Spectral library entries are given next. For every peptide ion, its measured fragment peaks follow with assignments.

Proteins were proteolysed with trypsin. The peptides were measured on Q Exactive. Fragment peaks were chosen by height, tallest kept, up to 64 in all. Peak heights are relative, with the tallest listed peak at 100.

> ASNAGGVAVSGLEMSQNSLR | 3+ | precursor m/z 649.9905
136.076 40
141.066 11 b2-H2O
143.118 18
147.113 24
158.093 5 y1-NH3
159.077 8 b2
166.087 14
169.134 9
175.072 13
175.119 25 y1
185.129 11
196.145 51
197.129 65
199.181 13
214.155 100
215.139 5
218.150 20
224.139 49
225.124 15
227.175 8
233.165 15
235.144 11
242.150 54
243.134 5
249.123 9
273.120 13 b3
283.144 31
285.156 8 internal-AGGV
304.343 8
311.138 19
337.223 13
338.207 24
344.157 8 b4
349.190 14
355.234 28
375.236 10 y3
489.278 27 y4
539.257 9 b7-H2O
540.242 9 b7-NH3
606.292 8
607.295 11
611.278 11 b8-NH3
617.337 14 y5
628.305 5 b8
640.333 11
693.323 16
694.327 23
695.326 26
704.369 55 y6
794.371 16
795.375 44
796.375 49
835.410 53 y7
931.478 11
942.444 36
943.444 52
946.441 10 y8-H2O
964.453 39 y8
1055.530 17
1056.528 66
1062.517 10
1077.534 8 y9
1134.556 12 y10
1221.586 14 y11
Match confidence: 0.99

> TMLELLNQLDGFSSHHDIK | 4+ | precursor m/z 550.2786
157.097 100
159.092 7
160.339 6
172.306 7
177.102 9
197.128 7
199.180 12
204.116 9
204.121 68
204.128 31
204.133 12
204.137 24
204.142 19
204.146 12
205.101 69 a2
215.139 24
217.137 9
220.489 7
223.131 6
226.082 11
228.134 9
229.119 7
233.096 44 b2
239.095 7
240.658 7
243.109 30
243.134 66
253.093 14
260.197 82 y2
286.139 8 internal-LDG
297.139 6
346.179 9 b3
356.193 10 internal-LNQ
356.218 30 internal-LEL
364.532 7
391.434 6
404.568 7
455.003 6
457.212 10 b4-H2O
475.222 32 b4
512.283 11 y4
564.214 10
570.295 12 b5-H2O
588.306 13 b5
649.341 8 y5
677.300 7
736.373 8 y6
768.305 27
823.405 14 y7
836.104 6
841.403 7
883.335 9
936.827 7
996.418 13
1027.494 9 y9
1142.520 9 y10
1279.573 7
1421.040 7
1464.025 7
1469.340 8
1533.917 7
1703.182 7
1761.345 7
1995.012 8
Match confidence: 0.99

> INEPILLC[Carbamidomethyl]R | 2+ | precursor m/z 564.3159
80.660 1
84.045 1 imm. E-H2O
84.081 2
86.097 100 imm. L/I
87.056 1 imm. N
89.871 1
100.755 2
102.055 4 imm. E
110.072 2
113.739 1
113.743 2
120.081 54
129.102 8
129.415 1
130.086 4
136.076 8
147.113 2
175.119 9 y1
181.097 2
183.113 10
183.149 10 internal-PI-CO
185.165 11
187.108 4
191.118 2
199.108 2
200.139 5 a2
211.108 10 b2-NH3
211.144 5 internal-PI
216.098 4 internal-NE-CO
217.097 10
226.082 7 internal-NE-H2O
228.134 32 b2
235.108 12
244.093 13 internal-NE
251.102 4
260.197 2
263.103 22
294.182 2
318.122 2 y2-NH3
324.228 4 internal-PIL
335.149 7 y2
340.150 6 b3-NH3
343.233 1
357.177 6 b3
362.171 2
414.271 4
431.207 2 y3-NH3
440.287 2
448.233 11 y3
458.297 19
561.318 15 y4
593.364 1
674.402 10 y5
678.382 6
734.725 1
754.428 1 y6-NH3
765.414 15
771.455 55 y6
864.481 4
882.485 2 y7-H2O
900.497 11 y7
914.535 2
979.507 2
1014.540 7 y8
Match confidence: 0.99

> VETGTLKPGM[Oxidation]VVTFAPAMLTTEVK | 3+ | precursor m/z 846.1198
175.119 4
183.113 5
183.149 10
186.124 5
191.118 5 internal-FA-CO
201.123 76 a2
204.211 21
204.218 23
204.223 5
204.227 6
204.232 6
204.236 6
211.145 5
215.139 5 internal-TL
219.113 6 internal-FA
221.129 10 internal-TF-CO
229.119 64 b2
242.186 5 internal-LK
246.181 6 y2
249.123 12 internal-TF
260.124 5 internal-TGT
267.149 5
272.161 13 internal-GTL
277.118 11
284.160 4
300.138 12 internal-PAM
302.117 9 internal-PGM[Oxidation]
304.342 7
330.166 10 b3
355.198 12
371.156 5
371.175 11 internal-APAM
373.190 4
373.207 4 internal-TGTL
401.186 20 internal-PGM[Oxidation]V
470.224 6 b5-H2O
470.242 5
476.273 12 y4
495.270 6 y9 2+
500.254 12 internal-PGM[Oxidation]VV
529.281 10
539.330 6
543.362 9
577.319 12 y5
601.320 6 b6
690.403 6 y6
726.349 6
744.358 9
821.444 11 y7
843.428 5
844.469 4
892.479 10 y8
904.524 5
916.500 4
989.534 100 y9
1000.546 5
1030.523 10 b10
1060.571 22 y10
1084.590 5
1129.595 5 b11
1144.632 12
1207.639 10 y11
1262.635 5
1308.690 31 y12
Match confidence: 0.98

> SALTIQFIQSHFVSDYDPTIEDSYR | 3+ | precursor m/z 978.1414
215.139 27 internal-LT
219.148 4
225.099 5 internal-SH
227.139 6
228.134 4
232.656 3
242.150 8 internal-IQ
244.093 3
258.145 7
268.166 6
272.161 19 b3
277.119 4
294.144 4
311.171 5 internal-IQS-H2O
328.187 4
329.181 5 internal-IQS
337.187 13
339.166 4
343.197 4 internal-TIQ
345.214 4 a4
355.198 45 b4-H2O
373.208 22 b4
381.250 4
389.218 5 internal-IQF
425.215 26 y3
429.253 3
432.244 4
468.282 6 b5-H2O
472.192 3
487.325 4
490.267 6 internal-TIQF
508.492 3
540.241 5 y4
561.754 3
669.285 11 y5
676.515 4
782.370 4 y6
786.578 3
871.410 4
915.438 4
958.003 4
960.509 5
962.452 5 y8-H2O
980.469 100 y8
1009.787 4
1095.497 12 y9
1136.647 4
1258.557 14 y10
1312.102 4
1373.577 5 y11
1460.615 19 y12
1559.686 13 y13
1583.839 4
1706.758 5 y14
2025.769 4
2990.208 4
Match confidence: 0.99